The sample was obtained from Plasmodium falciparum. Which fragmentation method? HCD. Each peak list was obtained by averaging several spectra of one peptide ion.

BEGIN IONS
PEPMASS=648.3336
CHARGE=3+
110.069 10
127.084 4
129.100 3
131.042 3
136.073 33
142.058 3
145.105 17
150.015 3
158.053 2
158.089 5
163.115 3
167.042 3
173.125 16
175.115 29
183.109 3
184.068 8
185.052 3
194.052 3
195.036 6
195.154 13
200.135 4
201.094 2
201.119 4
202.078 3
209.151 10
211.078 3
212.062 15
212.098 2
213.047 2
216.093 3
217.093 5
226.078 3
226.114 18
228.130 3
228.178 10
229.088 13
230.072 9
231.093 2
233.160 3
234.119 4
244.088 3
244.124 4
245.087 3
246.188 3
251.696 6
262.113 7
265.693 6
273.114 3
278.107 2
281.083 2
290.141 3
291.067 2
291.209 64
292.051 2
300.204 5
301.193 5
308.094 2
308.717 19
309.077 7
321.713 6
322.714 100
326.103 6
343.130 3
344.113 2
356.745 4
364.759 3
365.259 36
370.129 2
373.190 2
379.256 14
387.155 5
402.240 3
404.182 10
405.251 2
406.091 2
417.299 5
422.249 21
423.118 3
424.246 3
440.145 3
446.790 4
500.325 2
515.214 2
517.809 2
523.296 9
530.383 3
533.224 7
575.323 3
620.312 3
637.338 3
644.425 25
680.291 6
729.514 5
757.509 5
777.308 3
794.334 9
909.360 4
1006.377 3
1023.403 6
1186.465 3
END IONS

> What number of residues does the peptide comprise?
13 residues long.

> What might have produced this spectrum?
#1 [+144.1021]-K[+144.1021]INIYNDNFENDR | 99%

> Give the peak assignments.
immonium Y (136.073), cleaved tag (145.105), y1-NH3 (158.089), y1 (175.115), b1^2+ (209.151), b2^2+ (265.693), y2-NH3 (273.114), y2 (290.141), b3^2+ (322.714), internal NDN (344.113), b4^2+ (379.256), y3-NH3 (387.155), y3 (404.182), b1 (417.299), y4-H2O (515.214), b6^2+ (517.809), b2 (530.383), y4 (533.224), b7^2+ (575.323), b3 (644.425), y5 (680.291), a4 (729.514), b4 (757.509), y6-NH3 (777.308), y6 (794.334), y7 (909.360), y8-NH3 (1006.377), y8 (1023.403), y9 (1186.465)

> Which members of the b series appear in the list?
b1, b2, b3, b4, b6 and b7.

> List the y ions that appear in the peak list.
y1, y2, y3, y4, y5, y6, y7, y8 and y9.

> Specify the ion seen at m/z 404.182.
The peak at m/z 404.182 belongs to y3, i.e. the last 3 residues (NDR), charge 1+.